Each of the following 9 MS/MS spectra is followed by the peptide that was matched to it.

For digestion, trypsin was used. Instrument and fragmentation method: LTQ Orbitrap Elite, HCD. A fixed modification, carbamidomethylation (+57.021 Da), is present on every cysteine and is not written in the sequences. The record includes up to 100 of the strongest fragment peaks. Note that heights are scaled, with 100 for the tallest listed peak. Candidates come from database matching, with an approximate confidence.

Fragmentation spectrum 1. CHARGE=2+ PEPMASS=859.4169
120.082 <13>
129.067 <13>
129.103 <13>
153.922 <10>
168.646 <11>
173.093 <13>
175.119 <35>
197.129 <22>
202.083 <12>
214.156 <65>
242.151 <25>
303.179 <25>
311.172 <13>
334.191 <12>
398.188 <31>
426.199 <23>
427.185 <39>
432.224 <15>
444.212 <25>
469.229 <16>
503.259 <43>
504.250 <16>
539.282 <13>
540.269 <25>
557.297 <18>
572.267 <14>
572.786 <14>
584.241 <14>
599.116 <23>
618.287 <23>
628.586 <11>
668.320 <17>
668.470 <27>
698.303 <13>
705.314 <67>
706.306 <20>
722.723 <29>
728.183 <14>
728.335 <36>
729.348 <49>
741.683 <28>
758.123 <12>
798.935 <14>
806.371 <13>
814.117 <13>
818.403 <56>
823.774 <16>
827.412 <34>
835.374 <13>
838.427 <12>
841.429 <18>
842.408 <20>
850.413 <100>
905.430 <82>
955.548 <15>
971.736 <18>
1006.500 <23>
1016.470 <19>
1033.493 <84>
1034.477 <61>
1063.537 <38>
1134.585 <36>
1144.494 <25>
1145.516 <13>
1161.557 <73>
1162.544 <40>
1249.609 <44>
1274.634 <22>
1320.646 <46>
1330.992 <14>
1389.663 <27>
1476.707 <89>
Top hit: M[Oxidation]LHADAGPAACYVLGR
Confidence: 0.90
Elemental formula: C73H116N22O22S2
Precursor error: +6.8 ppm
Assigned peaks:
m/z 175.119: y1
m/z 197.129: b2-CH4SO
m/z 334.191: b3-CH4SO
m/z 398.188: b3
m/z 469.229: b4
m/z 584.241: b5
m/z 729.348: y14²⁺
m/z 827.412: p-CH4SO²⁺
m/z 838.427: y7
m/z 850.413: p-H2O²⁺
m/z 1006.500: y9
m/z 1063.537: y10
m/z 1134.585: y11
m/z 1249.609: y12
m/z 1320.646: y13

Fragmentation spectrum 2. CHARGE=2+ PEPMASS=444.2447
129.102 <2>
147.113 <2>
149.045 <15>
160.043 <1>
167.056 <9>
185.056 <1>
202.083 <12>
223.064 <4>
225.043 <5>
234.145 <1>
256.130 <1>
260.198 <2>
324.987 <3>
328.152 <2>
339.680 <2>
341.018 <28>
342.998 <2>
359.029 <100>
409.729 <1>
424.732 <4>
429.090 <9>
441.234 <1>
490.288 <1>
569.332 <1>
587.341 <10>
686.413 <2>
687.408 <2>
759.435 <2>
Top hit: SNVPTELK
Confidence: 0.90
Elemental formula: C38H66N10O14
Precursor error: -1.3 ppm
Assigned peaks:
m/z 129.102: y1-H2O
m/z 147.113: y1
m/z 185.056: b2-NH3
m/z 202.083: b2
m/z 260.198: y2
m/z 490.288: y4
m/z 569.332: y5-H2O
m/z 587.341: y5
m/z 686.413: y6

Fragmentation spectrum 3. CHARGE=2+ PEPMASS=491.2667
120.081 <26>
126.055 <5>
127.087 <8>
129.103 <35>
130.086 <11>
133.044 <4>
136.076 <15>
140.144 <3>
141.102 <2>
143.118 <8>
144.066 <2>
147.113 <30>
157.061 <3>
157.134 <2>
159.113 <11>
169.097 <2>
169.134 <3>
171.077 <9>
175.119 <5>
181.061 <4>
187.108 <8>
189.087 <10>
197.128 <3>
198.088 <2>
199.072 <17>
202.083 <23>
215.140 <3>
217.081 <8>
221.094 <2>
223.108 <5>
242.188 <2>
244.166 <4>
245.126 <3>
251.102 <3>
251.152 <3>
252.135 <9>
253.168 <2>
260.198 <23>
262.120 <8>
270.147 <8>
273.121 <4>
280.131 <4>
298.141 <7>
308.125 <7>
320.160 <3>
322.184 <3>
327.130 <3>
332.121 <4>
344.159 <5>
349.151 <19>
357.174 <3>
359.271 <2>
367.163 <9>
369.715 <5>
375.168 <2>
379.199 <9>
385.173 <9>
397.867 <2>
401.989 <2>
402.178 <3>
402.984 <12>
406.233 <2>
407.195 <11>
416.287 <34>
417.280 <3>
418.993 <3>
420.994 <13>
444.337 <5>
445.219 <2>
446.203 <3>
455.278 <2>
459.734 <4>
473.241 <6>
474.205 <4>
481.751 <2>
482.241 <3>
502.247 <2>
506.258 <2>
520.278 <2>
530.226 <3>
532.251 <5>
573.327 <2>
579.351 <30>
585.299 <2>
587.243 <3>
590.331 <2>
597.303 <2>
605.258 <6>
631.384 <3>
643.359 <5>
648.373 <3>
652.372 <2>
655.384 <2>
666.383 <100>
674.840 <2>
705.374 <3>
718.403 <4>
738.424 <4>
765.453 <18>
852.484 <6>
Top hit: ESVSYGVIK
Confidence: 0.99
Elemental formula: C44H72N10O15
Precursor error: +1.0 ppm
Assigned peaks:
m/z 129.103: y1-H2O
m/z 130.086: y1-NH3
m/z 136.076: immonium Y
m/z 147.113: y1
m/z 159.113: internal-SV-CO
m/z 169.097: internal-SV-H2O
m/z 187.108: internal-SV
m/z 189.087: a2
m/z 199.072: b2-H2O
m/z 217.081: b2
m/z 221.094: internal-YG
m/z 223.108: internal-SY-CO
m/z 242.188: y2-H2O
m/z 251.102: internal-SY
m/z 260.198: y2
m/z 298.141: b3-H2O
m/z 308.125: internal-SYG
m/z 320.160: internal-YGV
m/z 385.173: b4-H2O
m/z 407.195: internal-VSYG
m/z 416.287: y4
m/z 579.351: y5
m/z 605.258: b6-H2O
m/z 648.373: y6-H2O
m/z 666.383: y6
m/z 765.453: y7
m/z 852.484: y8

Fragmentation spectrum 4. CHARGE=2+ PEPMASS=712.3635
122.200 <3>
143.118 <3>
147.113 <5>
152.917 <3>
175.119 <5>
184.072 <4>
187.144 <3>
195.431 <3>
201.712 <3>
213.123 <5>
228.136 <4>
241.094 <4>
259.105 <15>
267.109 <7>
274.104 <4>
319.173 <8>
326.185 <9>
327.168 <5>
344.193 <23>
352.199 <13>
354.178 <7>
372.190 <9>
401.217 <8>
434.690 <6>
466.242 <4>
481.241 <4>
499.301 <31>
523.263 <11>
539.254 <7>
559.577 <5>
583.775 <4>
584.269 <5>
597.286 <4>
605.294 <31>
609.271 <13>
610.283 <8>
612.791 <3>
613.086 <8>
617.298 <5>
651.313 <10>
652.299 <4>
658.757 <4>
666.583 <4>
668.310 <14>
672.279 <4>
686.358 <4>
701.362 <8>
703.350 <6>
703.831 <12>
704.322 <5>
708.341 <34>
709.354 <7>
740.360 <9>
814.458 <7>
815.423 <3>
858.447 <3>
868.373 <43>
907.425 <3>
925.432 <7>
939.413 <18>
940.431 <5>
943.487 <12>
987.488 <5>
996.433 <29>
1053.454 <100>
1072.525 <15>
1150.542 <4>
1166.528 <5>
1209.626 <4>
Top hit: TLHEELSDPVQR
Confidence: 0.99
Elemental formula: C60H98N18O22
Precursor error: +1.5 ppm
Assigned peaks:
m/z 175.119: y1
m/z 187.144: a2
m/z 352.199: b3
m/z 481.241: b4
m/z 499.301: y4
m/z 605.294: y10²⁺
m/z 610.283: b5
m/z 701.362: y6
m/z 703.350: p-H2O²⁺
m/z 907.425: b8-H2O
m/z 925.432: b8
m/z 943.487: y8
m/z 1072.525: y9

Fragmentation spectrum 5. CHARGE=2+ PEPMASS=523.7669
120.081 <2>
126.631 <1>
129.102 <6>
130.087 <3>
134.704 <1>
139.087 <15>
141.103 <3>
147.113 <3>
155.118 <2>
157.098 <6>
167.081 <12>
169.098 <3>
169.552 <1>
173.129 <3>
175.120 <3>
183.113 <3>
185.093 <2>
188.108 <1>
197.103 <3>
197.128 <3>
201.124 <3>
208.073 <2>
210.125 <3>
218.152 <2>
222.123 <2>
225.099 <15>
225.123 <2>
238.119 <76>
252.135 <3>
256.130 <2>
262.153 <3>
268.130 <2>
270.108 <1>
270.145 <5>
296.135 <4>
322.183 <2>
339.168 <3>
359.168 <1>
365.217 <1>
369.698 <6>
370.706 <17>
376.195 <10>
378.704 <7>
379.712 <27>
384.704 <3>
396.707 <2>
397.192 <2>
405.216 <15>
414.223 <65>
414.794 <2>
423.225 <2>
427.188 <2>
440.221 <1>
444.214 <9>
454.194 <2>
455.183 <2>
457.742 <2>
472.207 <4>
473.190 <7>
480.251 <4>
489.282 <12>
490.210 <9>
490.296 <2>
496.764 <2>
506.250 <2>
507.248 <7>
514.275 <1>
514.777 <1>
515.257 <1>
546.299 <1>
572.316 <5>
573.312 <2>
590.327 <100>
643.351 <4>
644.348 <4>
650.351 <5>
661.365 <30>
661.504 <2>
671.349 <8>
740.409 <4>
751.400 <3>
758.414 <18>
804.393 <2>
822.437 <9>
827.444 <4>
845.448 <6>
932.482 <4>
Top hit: SHATPSTFAK
Confidence: 0.90
Elemental formula: C46H71N13O15
Precursor error: -0.0 ppm
Assigned peaks:
m/z 120.081: immonium F
m/z 129.102: y1-H2O
m/z 130.087: y1-NH3
m/z 147.113: y1
m/z 197.103: a2
m/z 201.124: y2-NH3
m/z 218.152: y2
m/z 225.099: b2
m/z 296.135: b3
m/z 365.217: y3
m/z 480.251: y9²⁺
m/z 515.257: p-NH3²⁺
m/z 650.351: y6
m/z 751.400: y7
m/z 822.437: y8

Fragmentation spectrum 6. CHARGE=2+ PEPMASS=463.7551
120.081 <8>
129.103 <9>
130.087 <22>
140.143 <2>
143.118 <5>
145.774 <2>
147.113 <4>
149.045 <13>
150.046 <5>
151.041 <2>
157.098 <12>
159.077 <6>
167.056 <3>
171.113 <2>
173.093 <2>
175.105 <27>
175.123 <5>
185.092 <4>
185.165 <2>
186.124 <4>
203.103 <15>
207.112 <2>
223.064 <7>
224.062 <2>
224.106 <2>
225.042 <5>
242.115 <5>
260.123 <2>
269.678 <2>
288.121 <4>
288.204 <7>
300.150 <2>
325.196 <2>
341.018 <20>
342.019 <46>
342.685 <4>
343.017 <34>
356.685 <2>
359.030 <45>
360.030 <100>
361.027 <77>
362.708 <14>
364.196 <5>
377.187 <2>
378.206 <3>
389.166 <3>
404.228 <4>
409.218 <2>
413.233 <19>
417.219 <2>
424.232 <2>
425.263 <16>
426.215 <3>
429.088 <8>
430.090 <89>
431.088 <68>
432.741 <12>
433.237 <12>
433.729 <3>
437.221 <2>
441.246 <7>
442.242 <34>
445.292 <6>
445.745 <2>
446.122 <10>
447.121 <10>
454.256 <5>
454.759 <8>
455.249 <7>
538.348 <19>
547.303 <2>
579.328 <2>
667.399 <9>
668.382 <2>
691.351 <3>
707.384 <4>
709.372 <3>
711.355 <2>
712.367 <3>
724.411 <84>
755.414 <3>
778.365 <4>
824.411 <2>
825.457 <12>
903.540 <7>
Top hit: TTGEIHLR
Confidence: 0.99
Elemental formula: C39H67N13O13
Precursor error: -2.7 ppm
Assigned peaks:
m/z 175.105: a2
m/z 185.092: b2-H2O
m/z 203.103: b2
m/z 242.115: b3-H2O
m/z 260.123: b3
m/z 269.678: y4²⁺
m/z 288.121: internal-TGE
m/z 288.204: y2
m/z 325.196: y5-H2O²⁺
m/z 362.708: y6²⁺
m/z 389.166: b4
m/z 404.228: y7-H2O²⁺
m/z 413.233: y7²⁺
m/z 425.263: y3
m/z 454.759: p-H2O²⁺
m/z 455.249: p-NH3²⁺
m/z 538.348: y4
m/z 667.399: y5
m/z 707.384: y6-NH3
m/z 724.411: y6
m/z 825.457: y7

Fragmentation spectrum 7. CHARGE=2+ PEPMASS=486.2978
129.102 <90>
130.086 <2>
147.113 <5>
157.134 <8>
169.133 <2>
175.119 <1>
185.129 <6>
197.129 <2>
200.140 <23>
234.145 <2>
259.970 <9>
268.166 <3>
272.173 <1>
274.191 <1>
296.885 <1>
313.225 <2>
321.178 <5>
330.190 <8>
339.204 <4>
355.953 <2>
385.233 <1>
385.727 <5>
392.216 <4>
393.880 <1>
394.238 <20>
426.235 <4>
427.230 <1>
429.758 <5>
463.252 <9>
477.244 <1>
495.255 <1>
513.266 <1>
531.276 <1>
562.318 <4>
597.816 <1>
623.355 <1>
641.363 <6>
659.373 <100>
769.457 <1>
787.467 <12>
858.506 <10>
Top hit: IAKPVAASSK
Confidence: 0.99
Elemental formula: C43H78N12O13
Precursor error: -0.1 ppm
Assigned peaks:
m/z 129.102: y1-H2O
m/z 130.086: y1-NH3
m/z 147.113: y1
m/z 157.134: a2
m/z 169.133: internal-PV-CO
m/z 185.129: b2
m/z 197.129: internal-PV
m/z 200.140: internal-AK
m/z 234.145: y2
m/z 268.166: internal-PVA
m/z 313.225: b3
m/z 321.178: y3
m/z 330.190: y7²⁺
m/z 339.204: internal-PVAA
m/z 385.233: y8-H2O²⁺
m/z 385.727: y8-NH3²⁺
m/z 392.216: y4
m/z 394.238: y8²⁺
m/z 426.235: internal-PVAAS
m/z 429.758: y9²⁺
m/z 463.252: y5
m/z 513.266: internal-PVAASS
m/z 562.318: y6
m/z 641.363: y7-H2O
m/z 659.373: y7
m/z 769.457: y8-H2O
m/z 787.467: y8
m/z 858.506: y9

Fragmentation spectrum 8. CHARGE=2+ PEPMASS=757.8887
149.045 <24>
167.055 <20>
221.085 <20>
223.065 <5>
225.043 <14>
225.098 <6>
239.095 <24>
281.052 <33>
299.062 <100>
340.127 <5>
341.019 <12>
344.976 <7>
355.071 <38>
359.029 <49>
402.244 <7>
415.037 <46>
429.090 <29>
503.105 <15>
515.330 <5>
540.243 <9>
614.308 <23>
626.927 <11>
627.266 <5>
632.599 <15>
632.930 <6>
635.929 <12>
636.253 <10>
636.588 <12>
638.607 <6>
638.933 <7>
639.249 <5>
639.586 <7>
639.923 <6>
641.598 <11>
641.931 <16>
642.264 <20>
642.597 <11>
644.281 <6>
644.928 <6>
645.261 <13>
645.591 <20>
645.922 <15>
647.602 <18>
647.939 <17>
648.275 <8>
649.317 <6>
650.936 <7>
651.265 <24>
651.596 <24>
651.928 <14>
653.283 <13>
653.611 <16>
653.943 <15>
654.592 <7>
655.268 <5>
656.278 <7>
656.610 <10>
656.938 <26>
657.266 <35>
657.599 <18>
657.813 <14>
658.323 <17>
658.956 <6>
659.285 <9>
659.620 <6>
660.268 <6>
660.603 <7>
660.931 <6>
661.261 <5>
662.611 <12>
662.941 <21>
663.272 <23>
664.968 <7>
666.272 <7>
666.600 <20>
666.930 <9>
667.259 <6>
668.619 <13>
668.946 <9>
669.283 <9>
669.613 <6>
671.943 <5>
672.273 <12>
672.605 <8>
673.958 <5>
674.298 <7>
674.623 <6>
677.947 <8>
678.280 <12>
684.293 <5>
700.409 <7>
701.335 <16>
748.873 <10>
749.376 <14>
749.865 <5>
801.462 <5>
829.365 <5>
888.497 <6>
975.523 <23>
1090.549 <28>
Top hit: ISSHDSSTNALINR
Confidence: 0.90
Elemental formula: C61H103N21O24
Precursor error: +9.5 ppm
Assigned peaks:
m/z 402.244: y3
m/z 515.330: y4
m/z 540.243: b5
m/z 614.308: y11²⁺
m/z 627.266: b6
m/z 649.317: y12-NH3²⁺
m/z 657.813: y12²⁺
m/z 700.409: y6
m/z 701.335: y13²⁺
m/z 748.873: p-H2O²⁺
m/z 749.376: p-NH3²⁺
m/z 801.462: y7
m/z 888.497: y8
m/z 975.523: y9
m/z 1090.549: y10

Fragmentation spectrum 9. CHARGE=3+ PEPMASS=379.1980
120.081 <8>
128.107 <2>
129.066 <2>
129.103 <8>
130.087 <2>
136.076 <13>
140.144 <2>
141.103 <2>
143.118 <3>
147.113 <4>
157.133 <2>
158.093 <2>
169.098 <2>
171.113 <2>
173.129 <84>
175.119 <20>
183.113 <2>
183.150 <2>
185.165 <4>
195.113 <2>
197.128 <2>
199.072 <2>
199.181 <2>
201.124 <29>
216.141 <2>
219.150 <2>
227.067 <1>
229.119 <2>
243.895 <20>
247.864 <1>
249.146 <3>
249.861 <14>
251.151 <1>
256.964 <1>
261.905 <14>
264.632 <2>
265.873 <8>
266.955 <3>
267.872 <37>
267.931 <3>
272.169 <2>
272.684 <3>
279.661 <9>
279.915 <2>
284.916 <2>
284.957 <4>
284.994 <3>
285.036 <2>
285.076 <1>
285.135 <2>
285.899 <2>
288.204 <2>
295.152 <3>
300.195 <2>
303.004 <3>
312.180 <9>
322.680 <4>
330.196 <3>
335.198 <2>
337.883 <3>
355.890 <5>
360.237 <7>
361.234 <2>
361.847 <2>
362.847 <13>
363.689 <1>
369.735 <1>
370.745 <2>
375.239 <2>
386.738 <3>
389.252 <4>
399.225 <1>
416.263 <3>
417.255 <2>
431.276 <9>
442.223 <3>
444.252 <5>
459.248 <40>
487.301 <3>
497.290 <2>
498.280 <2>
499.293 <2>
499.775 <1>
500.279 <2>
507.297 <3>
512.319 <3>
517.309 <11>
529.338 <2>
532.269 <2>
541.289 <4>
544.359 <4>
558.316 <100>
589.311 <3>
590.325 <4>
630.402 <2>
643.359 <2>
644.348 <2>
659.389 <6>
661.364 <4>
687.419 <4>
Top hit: M[Oxidation]TDLDLAGKR
Confidence: 0.90
Elemental formula: C46H82N14O17S
Precursor error: +1.6 ppm
Assigned peaks:
m/z 158.093: y1-NH3
m/z 175.119: y1
m/z 216.141: y4²⁺
m/z 272.684: y5²⁺
m/z 330.196: y6²⁺
m/z 360.237: y3
m/z 386.738: y7²⁺
m/z 431.276: y4
m/z 444.252: y8²⁺
m/z 544.359: y5
m/z 659.389: y6